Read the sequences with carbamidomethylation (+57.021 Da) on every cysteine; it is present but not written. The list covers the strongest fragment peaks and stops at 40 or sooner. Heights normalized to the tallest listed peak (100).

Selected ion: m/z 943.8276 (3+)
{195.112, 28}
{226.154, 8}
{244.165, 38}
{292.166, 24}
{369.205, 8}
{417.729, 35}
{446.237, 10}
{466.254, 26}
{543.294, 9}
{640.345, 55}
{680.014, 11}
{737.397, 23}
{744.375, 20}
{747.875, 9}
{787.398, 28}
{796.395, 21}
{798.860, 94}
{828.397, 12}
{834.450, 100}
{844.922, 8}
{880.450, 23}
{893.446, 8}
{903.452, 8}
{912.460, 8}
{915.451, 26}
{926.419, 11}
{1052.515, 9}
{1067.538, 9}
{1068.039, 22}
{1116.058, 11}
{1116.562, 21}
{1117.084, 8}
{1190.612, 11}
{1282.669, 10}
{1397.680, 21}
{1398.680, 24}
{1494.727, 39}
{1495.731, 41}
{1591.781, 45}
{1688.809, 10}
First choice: PIPPPPPPPPGPPPPPTFHQANTEQPK, 90%
Mods: none | Formula: C134H197N33O35 | Theoretical neutral mass: 2828.4650 Da | Share of listed intensity explained: 46% | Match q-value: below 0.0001 | Source protein: WAS/WASL-interacting protein family member 2 (WIPF2, G7NI88) | Protein positions: 2-28 | Organism: Macaca mulatta
Fragment matches:
- 226.154: y2-H2O
- 244.165: y2
- 292.166: PPP internal
- 446.237: PPPPG internal
- 543.294: PPPPPG internal
- 747.875: y13^2+
- 787.398: y7
- 796.395: y14^2+
- 844.922: y15^2+
- 893.446: y16^2+
- 915.451: y8
- 1052.515: y9
- 1067.538: y20^2+
- 1068.039: y20^2+ 13C
- 1116.058: y21^2+
- 1116.562: y21^2+ 13C
- 1397.680: y12
- 1398.680: y12 13C
- 1494.727: y13
- 1495.731: y13 13C
- 1591.781: y14

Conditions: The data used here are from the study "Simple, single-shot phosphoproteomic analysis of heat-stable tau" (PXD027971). The study's record names Macaca mulatta and Rattus norvegicus. Conditions of this sample: material: dorsolateral prefrontal cortex; time: 28.6 years of age; age group: aged; extract: heat-stable fraction, total lysate (unenriched). Proteins were subjected to digestion with trypsin. Analysis was carried out on Q Exactive.